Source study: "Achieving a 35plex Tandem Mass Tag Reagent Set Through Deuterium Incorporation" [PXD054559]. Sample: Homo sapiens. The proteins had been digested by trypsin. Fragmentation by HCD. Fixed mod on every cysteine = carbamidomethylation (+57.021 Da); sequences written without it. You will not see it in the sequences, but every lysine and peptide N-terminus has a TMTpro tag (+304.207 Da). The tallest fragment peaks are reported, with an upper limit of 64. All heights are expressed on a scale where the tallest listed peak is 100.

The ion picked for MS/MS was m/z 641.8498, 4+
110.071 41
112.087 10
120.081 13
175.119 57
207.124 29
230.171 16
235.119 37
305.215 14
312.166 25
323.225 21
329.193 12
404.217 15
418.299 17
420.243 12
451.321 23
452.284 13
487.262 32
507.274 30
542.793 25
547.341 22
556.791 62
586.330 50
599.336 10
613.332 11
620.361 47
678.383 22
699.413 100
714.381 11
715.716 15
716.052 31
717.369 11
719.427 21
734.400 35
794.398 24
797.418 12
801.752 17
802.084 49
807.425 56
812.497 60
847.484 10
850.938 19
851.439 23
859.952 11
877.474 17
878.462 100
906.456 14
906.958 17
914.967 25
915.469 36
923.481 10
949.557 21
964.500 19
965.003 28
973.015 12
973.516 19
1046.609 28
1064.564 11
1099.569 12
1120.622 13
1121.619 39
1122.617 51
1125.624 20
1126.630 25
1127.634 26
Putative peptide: DSIVQLCTARPERPMAFLR (confidence 90%)
PTMs: only the fixed ones
Chemical formula: C105[13C]7H187N31[15N]2O31S2
Mass error: +0.5 ppm
Explained intensity: 34%
Backbone bonds with an ion: 7 of 18
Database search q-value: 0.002
Source protein: cAMP-dependent protein kinase type I-alpha regulatory subunit (PRKAR1A, P10644)
Species: Homo sapiens
What each peak is: 175.119 [y1+ +R], 734.400 [y6+], 923.481 [y15++], 973.015 [y16++ +V], 715.716 [y18+++ +SI], 420.243 [b1+ +D], 507.274 [b2+ +S], 620.361 [b3+ +I], 719.427 [b4+ +V], 847.484 [b5+ +Q], 797.418 [b18+++], 717.369 [y6-NH3+], 1099.569 [y9-NH3+], 714.381 [y12-NH3++], 794.398 [y13-NH3++], 850.938 [y14-NH3++], 914.967 [y15-NH3++], 964.500 [y16-NH3++], 1064.564 [y18-NH3++], 329.193 [internal-TAR], 112.087 [imm(R-NH3)], 120.081 [imm(F)], 305.215 [intact tag], 716.052 [y18+++ 13C], 851.439 [y14-NH3++ 13C], 915.469 [y15-NH3++ 13C], 965.003 [y16-NH3++ 13C], 973.516 [y16++ 13C]